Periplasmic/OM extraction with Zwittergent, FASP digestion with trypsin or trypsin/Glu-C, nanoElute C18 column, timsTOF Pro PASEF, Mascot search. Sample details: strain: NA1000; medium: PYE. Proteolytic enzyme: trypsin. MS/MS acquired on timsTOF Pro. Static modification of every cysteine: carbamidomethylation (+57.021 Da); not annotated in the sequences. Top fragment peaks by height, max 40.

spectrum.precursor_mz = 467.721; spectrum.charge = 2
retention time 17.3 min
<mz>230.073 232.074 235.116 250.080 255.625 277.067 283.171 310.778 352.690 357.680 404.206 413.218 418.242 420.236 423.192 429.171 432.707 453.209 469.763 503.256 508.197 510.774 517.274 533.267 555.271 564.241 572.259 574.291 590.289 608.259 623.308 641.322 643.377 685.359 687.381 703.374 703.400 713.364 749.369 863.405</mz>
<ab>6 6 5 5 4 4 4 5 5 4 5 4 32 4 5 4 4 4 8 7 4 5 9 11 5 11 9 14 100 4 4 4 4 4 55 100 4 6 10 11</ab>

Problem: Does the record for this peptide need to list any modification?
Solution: No, none to report.

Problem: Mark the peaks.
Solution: 232.074: b2; 418.242: y4; 533.267: y5; 590.289: y6; 685.359: y7-H2O; 703.374: y7; 863.405: y8

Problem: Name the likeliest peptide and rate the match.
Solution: ACLGDGVSR [0.99]